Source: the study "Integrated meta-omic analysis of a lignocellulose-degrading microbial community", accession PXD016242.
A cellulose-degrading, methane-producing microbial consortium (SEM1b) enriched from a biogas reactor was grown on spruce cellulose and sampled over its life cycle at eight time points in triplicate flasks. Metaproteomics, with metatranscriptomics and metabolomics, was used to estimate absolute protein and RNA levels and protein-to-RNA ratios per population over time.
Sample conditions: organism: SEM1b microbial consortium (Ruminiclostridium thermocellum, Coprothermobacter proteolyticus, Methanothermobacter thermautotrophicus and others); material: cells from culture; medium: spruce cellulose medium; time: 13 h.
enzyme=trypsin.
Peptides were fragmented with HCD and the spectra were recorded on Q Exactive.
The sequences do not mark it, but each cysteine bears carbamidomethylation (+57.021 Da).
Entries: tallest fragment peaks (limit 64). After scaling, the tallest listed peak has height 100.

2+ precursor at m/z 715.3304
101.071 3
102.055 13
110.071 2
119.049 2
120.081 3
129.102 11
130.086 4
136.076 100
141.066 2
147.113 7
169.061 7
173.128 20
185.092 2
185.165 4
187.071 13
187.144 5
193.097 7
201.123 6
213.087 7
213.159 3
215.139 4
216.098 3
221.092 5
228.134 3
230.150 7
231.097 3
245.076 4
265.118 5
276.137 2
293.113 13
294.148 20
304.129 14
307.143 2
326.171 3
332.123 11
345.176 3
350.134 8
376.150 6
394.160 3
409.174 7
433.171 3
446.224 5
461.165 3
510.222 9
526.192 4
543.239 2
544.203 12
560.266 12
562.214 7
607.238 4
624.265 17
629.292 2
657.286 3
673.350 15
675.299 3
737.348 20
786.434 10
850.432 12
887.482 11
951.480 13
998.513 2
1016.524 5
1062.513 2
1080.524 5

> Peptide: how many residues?
Residues: 12.

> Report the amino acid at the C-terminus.
K, lysine.

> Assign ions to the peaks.
147.113,y1+
294.148,y2+
409.174,y3+
510.222,y4+
624.265,y5+
737.348,y6+
850.432,y7+
951.480,y8+
1080.524,y9+
187.071,b2+
350.134,b3+
129.102,y1-H2O+
130.086,y1-NH3+
230.150,y2-CH4SO+
276.137,y2-H2O+
345.176,y3-CH4SO+
446.224,y4-CH4SO+
560.266,y5-CH4SO+
607.238,y5-NH3+
673.350,y6-CH4SO+
786.434,y7-CH4SO+
887.482,y8-CH4SO+
1016.524,y9-CH4SO+
1062.513,y9-H2O+
169.061,b2-H2O+
332.123,b3-H2O+
461.165,b4-H2O+
562.214,b5-H2O+
675.299,b6-H2O+
102.055,a1+
187.144,internal TL-CO
193.097,internal GY-CO
213.087,internal ET-H2O
215.139,internal TL
216.098,internal NT
221.092,internal GY
228.134,internal LN
231.097,internal ET
265.118,internal YE-CO
293.113,internal YE
376.150,internal YET-H2O
394.160,internal YET
136.076,imm(Y)

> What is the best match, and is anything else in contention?
EGYETLLNTDM[Oxidation]K [99%]